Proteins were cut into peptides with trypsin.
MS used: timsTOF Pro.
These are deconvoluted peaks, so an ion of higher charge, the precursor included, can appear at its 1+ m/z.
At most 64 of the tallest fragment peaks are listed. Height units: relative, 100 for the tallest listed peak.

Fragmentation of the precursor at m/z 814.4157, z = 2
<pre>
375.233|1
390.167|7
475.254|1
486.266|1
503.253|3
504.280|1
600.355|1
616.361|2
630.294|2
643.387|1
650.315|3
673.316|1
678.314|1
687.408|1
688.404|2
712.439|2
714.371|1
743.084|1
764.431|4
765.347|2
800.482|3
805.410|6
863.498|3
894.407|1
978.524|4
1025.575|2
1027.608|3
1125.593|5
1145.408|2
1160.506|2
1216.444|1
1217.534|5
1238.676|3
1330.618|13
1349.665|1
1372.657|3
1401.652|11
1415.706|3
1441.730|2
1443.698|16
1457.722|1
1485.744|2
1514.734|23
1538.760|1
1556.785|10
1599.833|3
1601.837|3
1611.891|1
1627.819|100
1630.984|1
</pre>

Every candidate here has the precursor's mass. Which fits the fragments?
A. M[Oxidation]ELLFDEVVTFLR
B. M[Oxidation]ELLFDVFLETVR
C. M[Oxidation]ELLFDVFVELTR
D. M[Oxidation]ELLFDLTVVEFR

B, that is, M[Oxidation]ELLFDVFLETVR. b and y ions with a match: 9 for A, 11 for B, 9 for C and 8 for D.

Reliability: 0.90
Ion assignments: b3 = 390.167; parent-18^2 = 805.410; y9 = 1125.593; y8 = 978.524; y6 = 764.431; b4 = 503.253; y7 = 863.498; b5 = 650.315; y10 = 1238.676; b6 = 765.347; y4 = 504.280; y3 = 375.233; a4 = 475.254; y4-18 = 486.266